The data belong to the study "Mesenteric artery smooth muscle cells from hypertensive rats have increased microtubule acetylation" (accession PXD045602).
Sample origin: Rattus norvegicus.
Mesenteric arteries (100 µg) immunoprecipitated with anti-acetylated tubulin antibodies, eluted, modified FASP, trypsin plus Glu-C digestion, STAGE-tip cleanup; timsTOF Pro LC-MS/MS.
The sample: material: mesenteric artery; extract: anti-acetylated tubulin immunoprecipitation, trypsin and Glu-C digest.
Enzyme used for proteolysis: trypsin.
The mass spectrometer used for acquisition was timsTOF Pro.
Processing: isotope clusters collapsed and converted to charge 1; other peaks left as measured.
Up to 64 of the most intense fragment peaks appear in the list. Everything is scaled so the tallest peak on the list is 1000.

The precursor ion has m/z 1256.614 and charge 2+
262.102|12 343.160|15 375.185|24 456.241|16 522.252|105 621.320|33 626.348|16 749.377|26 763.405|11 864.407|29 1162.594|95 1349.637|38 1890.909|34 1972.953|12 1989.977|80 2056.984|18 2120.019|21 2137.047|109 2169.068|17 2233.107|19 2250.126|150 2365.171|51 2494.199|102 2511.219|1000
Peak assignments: 262.102 -> y2 +NE; 375.185 -> y3 +I; 522.252 -> y4 +F; 621.320 -> y5 +V; 749.377 -> y7 +GA; 2056.984 -> y19; 343.160 -> b3 +NEV; 456.241 -> b4 +I; 626.348 -> b6 +GI; 763.405 -> b7 +H; 1162.594 -> b11; 2365.171 -> b22; 1972.953 -> b19-H2O; 2120.019 -> b20-H2O; 2233.107 -> b21-H2O
Leading candidate: NEVIGIHWGGVPNEFNGAVFINE (confidence 0.99)
Mods: none
Formula: C115H166N30O34
Theoretical neutral mass: 2511.2183 Da
Matched intensity: 23%
Protein's organism: Staphylococcus aureus
Observed mass: 2511.213 Da
Cleavage: one end was not made by the enzyme
Order not shown by the fragments: N1-V3, G5-I6, W8-V11, P12-N16, G17-A18